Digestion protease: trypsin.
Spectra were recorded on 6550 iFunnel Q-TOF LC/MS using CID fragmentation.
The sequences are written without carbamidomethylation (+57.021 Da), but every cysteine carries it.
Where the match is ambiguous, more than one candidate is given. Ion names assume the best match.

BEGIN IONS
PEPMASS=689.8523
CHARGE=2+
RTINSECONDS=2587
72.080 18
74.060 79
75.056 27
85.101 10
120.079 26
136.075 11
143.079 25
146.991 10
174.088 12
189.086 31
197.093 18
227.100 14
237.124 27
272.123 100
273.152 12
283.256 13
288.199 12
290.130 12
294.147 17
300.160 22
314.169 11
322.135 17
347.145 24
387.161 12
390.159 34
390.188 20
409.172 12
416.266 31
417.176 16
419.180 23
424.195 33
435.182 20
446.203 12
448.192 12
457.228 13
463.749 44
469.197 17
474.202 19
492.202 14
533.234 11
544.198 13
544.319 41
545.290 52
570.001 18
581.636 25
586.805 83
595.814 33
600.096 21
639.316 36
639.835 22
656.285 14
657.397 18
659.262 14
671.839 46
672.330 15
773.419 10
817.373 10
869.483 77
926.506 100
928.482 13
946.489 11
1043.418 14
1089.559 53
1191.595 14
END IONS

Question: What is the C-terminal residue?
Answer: Arginine, written R.

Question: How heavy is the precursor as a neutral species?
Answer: The expression (m/z − 1.00728) × 2 evaluates to 1377.690 Da.

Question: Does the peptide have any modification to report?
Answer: None to report.

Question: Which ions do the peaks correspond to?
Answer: y2 = 288.199, y3 = 416.266, y4 = 544.319, y5 = 657.397, y7 = 869.483, y8 = 926.506, y8^2 = 463.749, y9 = 1089.559, y9^2 = 545.290, y10^2 = 595.814, y11^2 = 639.316, b2 = 189.086, b3 = 290.130, y10-H2O^2 = 586.805, b3-H2O = 272.123, b4-H2O = 435.182, b5-H2O = 492.202, b8-H2O = 817.373, a1 = 74.060, int(STYG) = 409.172, immonium Y = 136.075

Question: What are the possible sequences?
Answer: TSTYGPDIQQLR
Posterior probability: 99%

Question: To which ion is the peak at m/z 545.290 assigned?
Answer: m/z 545.290 is y9^2: the last 9 residues (YGPDIQQLR), charge 2+.

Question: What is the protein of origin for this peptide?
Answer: Maltase (L484_025925, W9RFL8, Morus notabilis), residues 79 to 90.